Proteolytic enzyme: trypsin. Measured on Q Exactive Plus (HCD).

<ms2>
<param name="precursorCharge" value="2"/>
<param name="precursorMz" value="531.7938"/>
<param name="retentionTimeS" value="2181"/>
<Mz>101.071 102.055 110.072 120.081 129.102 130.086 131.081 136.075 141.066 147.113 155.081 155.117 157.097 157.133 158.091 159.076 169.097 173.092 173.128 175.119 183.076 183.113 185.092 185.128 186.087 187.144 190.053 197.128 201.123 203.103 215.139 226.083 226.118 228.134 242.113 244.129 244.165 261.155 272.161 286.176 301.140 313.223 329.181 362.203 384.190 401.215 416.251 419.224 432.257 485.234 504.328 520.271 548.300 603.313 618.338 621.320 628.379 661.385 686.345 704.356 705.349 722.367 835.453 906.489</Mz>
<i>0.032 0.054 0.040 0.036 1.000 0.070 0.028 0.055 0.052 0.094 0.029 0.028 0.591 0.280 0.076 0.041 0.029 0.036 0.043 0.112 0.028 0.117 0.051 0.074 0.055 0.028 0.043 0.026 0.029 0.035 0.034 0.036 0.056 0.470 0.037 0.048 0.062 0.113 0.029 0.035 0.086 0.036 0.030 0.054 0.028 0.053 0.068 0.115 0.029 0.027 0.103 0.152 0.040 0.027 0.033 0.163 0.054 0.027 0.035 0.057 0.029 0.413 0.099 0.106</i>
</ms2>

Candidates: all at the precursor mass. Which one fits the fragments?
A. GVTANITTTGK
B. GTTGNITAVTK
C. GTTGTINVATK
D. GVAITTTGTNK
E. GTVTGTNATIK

GVAITTTGTNK, candidate D. Ion types: b and y; matched: 4 for A, 2 for B, 2 for C, 11 for D and 2 for E.

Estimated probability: 99%
Peak labels: 147.113 = y1 | 261.155 = y2 | 362.203 = y3 | 419.224 = y4 | 520.271 = y5 | 621.320 = y6 | 722.367 = y7 | 835.453 = y8 | 906.489 = y9 | 157.097 = b2 | 228.134 = b3 | 130.086 = y1-NH3 | 244.129 = y2-NH3 | 401.215 = y4-H2O | 603.313 = y6-H2O | 704.356 = y7-H2O | 129.102 = a2 | 131.081 = int. TG-CO | 141.066 = int. TG-H2O | 157.133 = int. AI-CO | 159.076 = int. TG | 185.092 = int. TT-H2O | 185.128 = int. AI | 187.144 = int. IT-CO | 197.128 = int. IT-H2O | 203.103 = int. TT | 215.139 = int. IT | 286.176 = int. AIT